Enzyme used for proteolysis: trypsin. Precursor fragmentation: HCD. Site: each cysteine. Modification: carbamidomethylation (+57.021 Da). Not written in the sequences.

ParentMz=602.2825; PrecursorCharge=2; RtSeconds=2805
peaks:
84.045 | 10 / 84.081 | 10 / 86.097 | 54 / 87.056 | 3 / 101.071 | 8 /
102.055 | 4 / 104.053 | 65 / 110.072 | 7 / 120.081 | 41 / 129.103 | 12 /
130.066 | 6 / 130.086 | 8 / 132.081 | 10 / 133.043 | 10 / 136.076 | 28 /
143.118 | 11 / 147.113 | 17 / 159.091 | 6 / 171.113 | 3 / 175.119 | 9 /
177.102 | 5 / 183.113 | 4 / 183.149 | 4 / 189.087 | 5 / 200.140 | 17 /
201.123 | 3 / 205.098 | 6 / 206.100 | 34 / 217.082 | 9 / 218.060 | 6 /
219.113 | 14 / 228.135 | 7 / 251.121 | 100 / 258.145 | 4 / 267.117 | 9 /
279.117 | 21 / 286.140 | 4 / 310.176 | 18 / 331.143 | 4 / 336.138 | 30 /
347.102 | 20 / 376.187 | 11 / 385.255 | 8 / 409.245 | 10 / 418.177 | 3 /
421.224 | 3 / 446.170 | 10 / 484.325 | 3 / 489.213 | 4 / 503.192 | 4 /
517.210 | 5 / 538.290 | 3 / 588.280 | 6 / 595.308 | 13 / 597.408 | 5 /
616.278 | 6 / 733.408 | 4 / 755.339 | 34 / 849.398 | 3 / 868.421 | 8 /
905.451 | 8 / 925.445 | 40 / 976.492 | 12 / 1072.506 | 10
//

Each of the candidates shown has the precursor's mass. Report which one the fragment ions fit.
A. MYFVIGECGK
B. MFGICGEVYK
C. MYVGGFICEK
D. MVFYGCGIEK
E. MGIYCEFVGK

B.

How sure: 0.99
Ion assignments: y1+ at 147.113, y2+ at 310.176, y3+ at 409.245, y4+ at 538.290, y5+ at 595.308, y6+ at 755.339, y7+ at 868.421, y8+ at 925.445, y9+ at 1072.506, b2+ at 279.117, b3+ at 336.138, y1-H2O+ at 129.103, y1-NH3+ at 130.086, a2+ at 251.121, GI-CO internal at 143.118, GI internal at 171.113, FG-CO internal at 177.102, FG internal at 205.098, CG internal at 218.060, GEV internal at 286.140, GIC internal at 331.143, CGE internal at 347.102, CGEV internal at 446.170, imm E-H2O at 84.045, imm K-NH3 at 84.081, imm L/I at 86.097, imm E at 102.055, imm M at 104.053, imm F at 120.081, imm C(cam) at 133.043, imm Y at 136.076